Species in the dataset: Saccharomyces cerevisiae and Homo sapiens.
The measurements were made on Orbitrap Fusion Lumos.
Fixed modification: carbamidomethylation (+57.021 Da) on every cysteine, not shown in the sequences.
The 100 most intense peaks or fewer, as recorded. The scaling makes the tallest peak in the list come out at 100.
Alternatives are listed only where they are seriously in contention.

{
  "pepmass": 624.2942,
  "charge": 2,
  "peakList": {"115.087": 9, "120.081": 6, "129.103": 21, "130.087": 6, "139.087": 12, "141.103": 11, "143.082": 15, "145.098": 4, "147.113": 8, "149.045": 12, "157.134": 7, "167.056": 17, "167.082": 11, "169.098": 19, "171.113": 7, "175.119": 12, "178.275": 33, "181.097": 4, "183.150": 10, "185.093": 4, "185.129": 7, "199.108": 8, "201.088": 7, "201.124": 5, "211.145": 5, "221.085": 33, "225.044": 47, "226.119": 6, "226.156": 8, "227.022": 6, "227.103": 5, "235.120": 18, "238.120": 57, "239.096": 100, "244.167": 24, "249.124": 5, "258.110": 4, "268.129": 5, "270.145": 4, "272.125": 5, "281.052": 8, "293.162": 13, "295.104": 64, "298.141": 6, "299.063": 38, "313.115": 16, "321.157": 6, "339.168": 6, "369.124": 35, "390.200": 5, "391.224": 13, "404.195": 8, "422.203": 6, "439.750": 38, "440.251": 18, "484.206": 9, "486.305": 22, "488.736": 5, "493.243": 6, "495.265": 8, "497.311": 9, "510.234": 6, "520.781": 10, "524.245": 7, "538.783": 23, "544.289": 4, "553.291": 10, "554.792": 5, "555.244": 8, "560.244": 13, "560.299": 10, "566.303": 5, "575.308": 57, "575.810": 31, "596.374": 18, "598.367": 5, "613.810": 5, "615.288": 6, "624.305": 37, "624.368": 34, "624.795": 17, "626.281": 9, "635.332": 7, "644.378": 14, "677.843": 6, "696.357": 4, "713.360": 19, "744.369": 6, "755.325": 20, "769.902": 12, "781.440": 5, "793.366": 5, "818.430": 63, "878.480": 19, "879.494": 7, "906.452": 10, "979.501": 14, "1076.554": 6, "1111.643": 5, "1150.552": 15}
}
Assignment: AAEPHFGT(+79.97)LPK
Conf.: 0.99
Not ruled out: -
PTMs: phosphorylation on T8
Intensity explained: 24%
Backbone bonds with an ion: 4 of 10
Neutral mass: 1246.574 Da
Fragment ions: 575.308 = parent-H3PO4²⁺, 439.750 = y8-H3PO4²⁺, 624.305 = parent²⁺, 575.810 = parent-H3PO4²⁺ 13C, 244.167 = y2, 129.103 = y1-H2O, 440.251 = y8-H3PO4²⁺ 13C, 143.082 = b2, 644.378 = y6-H3PO4, 391.224 = y7-H3PO4²⁺, 906.452 = b9-H3PO4, 497.311 = y5-H3PO4, 115.087 = a2, 147.113 = y1, 226.156 = y2-H2O, 120.081 = Imm-F, 130.087 = y1-NH3, 615.288 = parent-H2O²⁺, 781.440 = y7-H3PO4, 793.366 = b8-H3PO4, 272.125 = b3, 488.736 = y8²⁺